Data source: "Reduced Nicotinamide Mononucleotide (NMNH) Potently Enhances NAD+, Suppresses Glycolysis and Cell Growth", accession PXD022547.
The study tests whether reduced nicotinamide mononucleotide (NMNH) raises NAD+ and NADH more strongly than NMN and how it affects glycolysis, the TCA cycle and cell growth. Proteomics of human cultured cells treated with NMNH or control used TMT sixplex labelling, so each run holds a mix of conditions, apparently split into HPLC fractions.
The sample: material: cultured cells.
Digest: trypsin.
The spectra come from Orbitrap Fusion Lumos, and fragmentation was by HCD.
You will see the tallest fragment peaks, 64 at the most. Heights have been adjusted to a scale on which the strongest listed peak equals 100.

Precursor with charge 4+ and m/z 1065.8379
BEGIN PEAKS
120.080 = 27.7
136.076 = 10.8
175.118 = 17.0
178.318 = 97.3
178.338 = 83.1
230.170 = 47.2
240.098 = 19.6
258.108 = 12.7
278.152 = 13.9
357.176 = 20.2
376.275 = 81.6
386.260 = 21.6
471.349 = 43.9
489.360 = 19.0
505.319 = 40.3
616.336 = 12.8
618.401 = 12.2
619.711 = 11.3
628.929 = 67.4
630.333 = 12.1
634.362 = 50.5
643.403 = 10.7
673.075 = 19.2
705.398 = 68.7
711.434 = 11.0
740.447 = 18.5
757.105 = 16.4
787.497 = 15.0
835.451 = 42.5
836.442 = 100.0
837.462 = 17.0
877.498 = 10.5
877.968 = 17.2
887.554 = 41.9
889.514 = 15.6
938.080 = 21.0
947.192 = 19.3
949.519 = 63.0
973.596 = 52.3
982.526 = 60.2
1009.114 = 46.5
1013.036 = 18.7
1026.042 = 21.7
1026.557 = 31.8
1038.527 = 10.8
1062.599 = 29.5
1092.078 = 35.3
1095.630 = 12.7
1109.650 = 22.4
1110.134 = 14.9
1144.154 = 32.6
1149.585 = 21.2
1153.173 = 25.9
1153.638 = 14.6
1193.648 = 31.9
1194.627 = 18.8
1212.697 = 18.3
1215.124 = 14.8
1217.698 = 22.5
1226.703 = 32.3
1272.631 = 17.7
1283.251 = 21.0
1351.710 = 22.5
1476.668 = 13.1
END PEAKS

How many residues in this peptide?
Peptide length = 34 residues.

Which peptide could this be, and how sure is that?
LK[TMT6plex]PAFIK[TMT6plex]PYGTVTAANSSFLTDGASAMLIMAEEK[TMT6plex] 99%

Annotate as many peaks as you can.
y1 at 376.275, y2 at 505.319, y3 at 634.362, y4 at 705.398, y5 at 836.442, y6 at 949.519, y7 at 1062.599, y8 at 1193.648, y10 at 1351.710, b2 at 471.349, b7++ at 628.929, b10++ at 787.497, b12++ at 887.554, b13++ at 938.080, b14++ at 973.596, b15++ at 1009.114, b15+++ at 673.075, b17++ at 1109.650, b18++ at 1153.173, b19++ at 1226.703, b20++ at 1283.251, b21+++ at 889.514, b18-H2O++ at 1144.154, b19-H2O++ at 1217.698, F immonium at 120.080, Y immonium at 136.076, cleaved tag at 230.170

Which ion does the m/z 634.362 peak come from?
m/z 634.362, ion y3, the last 3 residues (EEK), charge 1+.

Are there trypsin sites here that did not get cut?
The peptide contains none.

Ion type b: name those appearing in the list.
b2, b7, b10, b12, b13, b14, b15, b17, b18, b19, b20 and b21.

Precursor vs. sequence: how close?
A theoretical m/z of 1065.8371 puts the error at +0.7 ppm.